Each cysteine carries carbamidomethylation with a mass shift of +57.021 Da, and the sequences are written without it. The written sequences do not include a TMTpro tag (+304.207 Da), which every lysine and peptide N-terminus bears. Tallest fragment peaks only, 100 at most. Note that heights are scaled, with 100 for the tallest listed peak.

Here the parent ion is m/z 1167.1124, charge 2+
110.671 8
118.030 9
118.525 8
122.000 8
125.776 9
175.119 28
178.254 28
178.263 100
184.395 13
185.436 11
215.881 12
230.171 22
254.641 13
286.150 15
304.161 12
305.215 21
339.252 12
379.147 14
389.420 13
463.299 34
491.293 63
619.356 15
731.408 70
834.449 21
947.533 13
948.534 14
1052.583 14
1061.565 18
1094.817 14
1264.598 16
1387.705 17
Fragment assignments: 175.119 y1+, 304.161 y2+, 731.408 y6+, 491.293 b1+, 619.356 b2+, 834.449 b4+, 947.533 b5+, 1061.565 b7+, 286.150 y2-H2O+, 463.299 a1+, 305.215 intact tag, 948.534 b5+ iso1
Assignment: WQSQLGGLQGQDLSQVER (highly likely)
Modifications: only the fixed ones | Formula: C94[13C]7H162N28[15N]2O33 | Monoisotopic mass: 2332.2096 Da | Mass error: +0.3 ppm | Share of listed intensity explained: 49% | Backbone bonds with an ion: 8 of 17 | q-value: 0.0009 | Source protein: Laminin subunit alpha-5 (Lama5, Q61001) | Protein positions: 2662-2679 | Taxon: Mus musculus

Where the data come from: Biological source: Mus musculus. The sample: material: heart. Digestion: trypsin. Instrument: Orbitrap Fusion Lumos (fragmentation by HCD).